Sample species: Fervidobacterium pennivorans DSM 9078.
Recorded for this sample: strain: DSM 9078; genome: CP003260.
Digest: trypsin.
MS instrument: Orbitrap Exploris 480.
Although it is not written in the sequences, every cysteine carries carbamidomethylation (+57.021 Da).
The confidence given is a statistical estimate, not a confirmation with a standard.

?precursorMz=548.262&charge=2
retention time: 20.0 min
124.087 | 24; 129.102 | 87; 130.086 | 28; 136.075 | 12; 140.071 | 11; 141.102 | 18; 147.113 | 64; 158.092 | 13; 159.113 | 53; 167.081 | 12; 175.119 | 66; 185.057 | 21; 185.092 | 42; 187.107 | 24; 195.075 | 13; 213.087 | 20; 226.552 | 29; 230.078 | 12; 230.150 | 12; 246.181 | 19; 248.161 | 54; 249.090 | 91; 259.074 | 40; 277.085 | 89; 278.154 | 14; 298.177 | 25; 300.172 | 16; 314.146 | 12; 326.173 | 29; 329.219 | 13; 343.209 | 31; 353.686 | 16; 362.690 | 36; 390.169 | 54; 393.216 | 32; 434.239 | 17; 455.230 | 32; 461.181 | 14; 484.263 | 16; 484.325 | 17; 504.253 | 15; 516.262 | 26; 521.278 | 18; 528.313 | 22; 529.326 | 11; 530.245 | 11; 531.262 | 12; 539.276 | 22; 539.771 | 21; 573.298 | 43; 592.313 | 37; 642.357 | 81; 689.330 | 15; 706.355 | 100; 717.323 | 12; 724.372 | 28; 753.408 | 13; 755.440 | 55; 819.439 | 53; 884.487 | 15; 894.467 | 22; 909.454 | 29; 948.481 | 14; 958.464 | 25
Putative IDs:
#1 M(+15.99)EINAQM(+15.99)VK: 99%
Modifications: oxidation on M1 and oxidation on M7; Formula: C44H78N12O16S2; Monoisotopic mass: 1094.5100 Da; From protein: Elongation factor Ts (tsf, H9UB54); Position in protein: 1-9; Neutral mass: 1094.509 Da
Interpreted peaks: y1-H2O at 129.102; y1-NH3 at 130.086; y1 at 147.113; b2-CH4SO at 213.087; y2 at 246.181; a2 at 249.090; b2-H2O at 259.074; b2 at 277.085; internal NAQ at 314.146; b3-CH4SO at 326.173; y3-CH4SO at 329.219; b3 at 390.169; y3 at 393.216; internal NAQM(+15.99) at 461.181; y4-NH3 at 504.253; precursor-CH4SO 2+ at 516.262; y4 at 521.278; y5-CH4SO at 528.313; y5 at 592.313; y6-CH4SO at 642.357; y6-NH3 at 689.330; y6 at 706.355; y7-CH4SO at 755.440; y7 at 819.439; y8-CH4SO at 884.487; y8 at 948.481